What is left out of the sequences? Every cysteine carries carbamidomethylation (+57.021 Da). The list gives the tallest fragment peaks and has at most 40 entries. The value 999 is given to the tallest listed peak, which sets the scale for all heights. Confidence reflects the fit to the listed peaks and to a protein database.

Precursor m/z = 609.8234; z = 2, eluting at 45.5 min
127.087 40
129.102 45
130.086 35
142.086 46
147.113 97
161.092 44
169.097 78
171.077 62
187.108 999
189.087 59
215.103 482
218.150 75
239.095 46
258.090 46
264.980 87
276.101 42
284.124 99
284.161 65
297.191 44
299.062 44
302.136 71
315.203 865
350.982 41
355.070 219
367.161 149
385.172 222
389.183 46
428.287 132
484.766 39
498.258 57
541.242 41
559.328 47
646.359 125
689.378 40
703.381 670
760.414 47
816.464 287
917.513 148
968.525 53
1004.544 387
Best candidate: DVSTLGSMLPAK
Confidence: very strong, 99%
Modified residues: none; Calculated mass: 1217.6326 Da; Intensity explained: 85%; Bonds covered: 10 of 11; Protein: Polyhomeotic-like protein 1 (PHC1, P78364); Residues: 651-662; Taxon: Homo sapiens
Fragment assignments: y(1)-H2O = 129.102, y(1)-NH3 = 130.086, y(1) = 147.113, internal-ST-CO = 161.092, internal-PA = 169.097, internal-ST-H2O = 171.077, a(2) = 187.108, internal-ST = 189.087, b(2) = 215.103, y(2) = 218.150, internal-GSM-H2O = 258.090, internal-GSM = 276.101, b(3)-H2O = 284.124, y(3)-H2O = 297.191, b(3) = 302.136, y(3) = 315.203, b(4)-H2O = 385.172, internal-LGSM = 389.183, y(4) = 428.287, b(5)-H2O = 498.258, y(5) = 559.328, y(6) = 646.359, y(7) = 703.381, y(8) = 816.464, y(9) = 917.513, y(10) = 1004.544

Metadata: The sample was obtained from Homo sapiens. Which fragmentation method? HCD.